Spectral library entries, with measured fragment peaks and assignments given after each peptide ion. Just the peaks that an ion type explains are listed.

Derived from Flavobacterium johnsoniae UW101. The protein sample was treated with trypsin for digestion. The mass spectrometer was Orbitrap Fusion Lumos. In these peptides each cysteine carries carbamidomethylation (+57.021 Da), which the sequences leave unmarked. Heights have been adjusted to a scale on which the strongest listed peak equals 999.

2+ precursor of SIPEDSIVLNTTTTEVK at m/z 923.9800
[173.13, 364] <a2>
[198.09, 44] <int. NT-18>
[199.11, 338] <int. PE-28>
[201.12, 74] <b2>
[216.10, 151] <int. NT>
[227.10, 490] <int. PE>
[231.10, 43] <int. TE>
[246.18, 133] <y2>
[298.14, 85] <int. DSI-18>
[299.13, 66] <int. NTT-18>
[316.15, 50] <int. DSI>
[317.14, 51] <int. NTT>
[342.13, 999] <int. PED>
[357.21, 66] <y3-18>
[375.22, 60] <y3>
[415.22, 50] <int. DSIV>
[429.16, 508] <int. PEDS>
[476.27, 147] <y4>
[514.25, 319] <a5>
[524.23, 320] <b5-18>
[542.24, 209] <b5>
[577.32, 166] <y5>
[641.31, 160] <int. PEDSIV>
[678.36, 210] <y6>
[779.41, 199] <y7>
[875.43, 48] <y8-18>
[876.43, 46] <y8-17>
[893.45, 528] <y8>
[989.51, 62] <y9-17>
[1006.53, 684] <y9>
[1087.60, 56] <y10-18>
[1105.60, 643] <y10>
[1218.68, 129] <y11>
[1305.71, 134] <y12>
[1420.74, 140] <y13>
[1421.75, 159] <y13 iso1>
[1549.78, 59] <y14>
[1646.84, 59] <y15>
Match confidence: confident

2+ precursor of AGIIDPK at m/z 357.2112
[84.08, 104] <imm(K-17)>
[86.10, 742] <imm(L/I)>
[101.07, 52] <a2>
[101.11, 31] <imm(K)>
[129.07, 64] <b2>
[129.10, 141] <y1-18>
[130.09, 41] <y1-17>
[143.12, 100] <int. GI-28>
[147.11, 156] <y1>
[171.11, 39] <int. GI>
[199.18, 41] <int. II-28>
[226.15, 147] <y2-18>
[227.14, 20] <y2-17>
[227.17, 18] <int. II>
[229.12, 19] <int. ID>
[242.15, 53] <b3>
[244.16, 999] <y2>
[341.18, 11] <y3-18>
[342.20, 20] <int. IID>
[359.19, 40] <y3>
[472.27, 63] <y4>
[585.35, 18] <y5>
[642.38, 62] <y6>
Match confidence: confident

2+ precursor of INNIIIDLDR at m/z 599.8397
[175.12, 274] <y1>
[200.14, 190] <a2>
[211.11, 104] <b2-17>
[228.13, 461] <b2>
[342.18, 339] <b3>
[403.23, 226] <y3>
[518.25, 163] <y4>
[631.34, 414] <y5>
[744.42, 999] <y6>
[857.50, 289] <y7>
[971.54, 403] <y8>
[1085.60, 171] <y9>
Match confidence: confident

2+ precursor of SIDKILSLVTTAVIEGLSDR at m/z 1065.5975
[158.09, 63] <y1-17>
[173.13, 253] <a2>
[175.12, 488] <y1>
[201.12, 162] <b2>
[244.13, 870] <int. DK>
[316.15, 183] <b3>
[357.21, 169] <int. IDK>
[426.23, 64] <b4-18>
[444.24, 225] <b4>
[470.30, 87] <int. IDKI>
[529.33, 121] <a5>
[539.32, 458] <b5-18>
[547.28, 552] <y5>
[557.33, 781] <b5>
[642.41, 74] <a6>
[652.40, 75] <b6-18>
[658.31, 197] <y6-18>
[659.30, 107] <y6-17>
[670.41, 230] <b6>
[676.32, 595] <y6>
[739.43, 66] <b7-18>
[757.44, 126] <b7>
[789.40, 208] <y7>
[888.47, 252] <y8>
[959.51, 270] <y9>
[1060.56, 337] <y10>
[1161.60, 912] <y11>
[1242.66, 63] <y12-18>
[1260.67, 854] <y12>
[1373.75, 488] <y13>
[1442.77, 85] <y14-18>
[1460.78, 887] <y14>
[1555.85, 110] <y15-18>
[1573.87, 999] <y15>
[1686.95, 226] <y16>
Match confidence: confident

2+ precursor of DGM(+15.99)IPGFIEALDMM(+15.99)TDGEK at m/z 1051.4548
[256.09, 86] <b3-64>
[302.08, 111] <b3-18>
[302.15, 275] <int. PGF>
[314.17, 34] <int. IEA>
[320.09, 999] <b3>
[333.18, 122] <y3>
[390.20, 31] <int. FIE>
[415.23, 101] <int. IPGF>
[448.20, 87] <y4>
[544.27, 83] <int. PGFIE>
[549.25, 109] <y5>
[615.31, 110] <int. PGFIEA>
[632.29, 87] <y6-64>
[696.29, 43] <y6>
[763.32, 157] <y7-64>
[827.32, 62] <y7>
[878.35, 155] <y8-64>
[942.35, 76] <y8>
[991.44, 130] <y9-64>
[1055.43, 38] <y9>
[1062.47, 181] <y10-64>
[1126.47, 104] <y10>
[1191.51, 157] <y11-64>
[1237.50, 28] <y11-18>
[1255.51, 80] <y11>
[1304.59, 95] <y12-64>
[1368.58, 36] <y12>
[1508.68, 26] <y14-64>
[1509.68, 35] <y14-64 iso1>
[1605.74, 191] <y15-64>
[1669.74, 56] <y15>
Match confidence: fairly confident

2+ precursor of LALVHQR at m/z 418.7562
[101.07, 35] <imm(Q)>
[110.07, 321] <imm(H)>
[112.09, 30] <imm(R-17)>
[157.13, 670] <a2>
[175.12, 348] <y1>
[185.13, 568] <b2>
[237.13, 83] <int. VH>
[270.15, 234] <y4^2+>
[286.15, 142] <y2-17>
[298.21, 88] <b3>
[303.18, 210] <y2>
[326.70, 119] <y5^2+>
[350.22, 66] <int. LVH>
[362.21, 204] <y6^2+>
[365.19, 57] <int. VHQ>
[423.21, 131] <y3-17>
[440.23, 999] <y3>
[522.28, 68] <y4-17>
[539.30, 777] <y4>
[652.39, 716] <y5>
[706.39, 88] <y6-17>
[723.42, 538] <y6>
Match confidence: confident